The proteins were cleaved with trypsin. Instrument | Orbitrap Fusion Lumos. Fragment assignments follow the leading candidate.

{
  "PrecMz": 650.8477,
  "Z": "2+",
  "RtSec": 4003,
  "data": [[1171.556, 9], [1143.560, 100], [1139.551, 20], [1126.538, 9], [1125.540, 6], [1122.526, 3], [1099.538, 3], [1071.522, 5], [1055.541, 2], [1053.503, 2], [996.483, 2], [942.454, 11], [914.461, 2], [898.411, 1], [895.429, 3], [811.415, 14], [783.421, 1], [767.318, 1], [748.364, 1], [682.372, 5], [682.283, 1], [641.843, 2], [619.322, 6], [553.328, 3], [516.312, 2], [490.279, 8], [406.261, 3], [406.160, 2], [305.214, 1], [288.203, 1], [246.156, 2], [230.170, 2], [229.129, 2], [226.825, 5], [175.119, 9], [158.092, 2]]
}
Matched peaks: 158.092 = y(1)-NH3; 175.119 = y(1); 229.129 = y(2)-NH3; 246.156 = y(2); 305.214 = whole tag; 406.160 = int FEE; 406.261 = b(1); 490.279 = y(4); 553.328 = b(2); 619.322 = y(5); 641.843 = p-H2O++; 682.372 = b(3); 748.364 = y(6); 783.421 = a(4); 811.415 = b(4); 895.429 = y(7); 914.461 = a(5); 942.454 = b(5); 1055.541 = b(6)
Potential peptides:
- (+304.21)-TFEEMIAR | very high, 99%
Modifications: a TMTpro tag on the N-terminus | Chemical formula: C51[13C]7H94N12[15N]2O17S | Calculated mass: 1299.6818 Da | Bond coverage: 7 of 7 | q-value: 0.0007 | Specificity: one end was not made by the enzyme | Order not shown by the fragments: none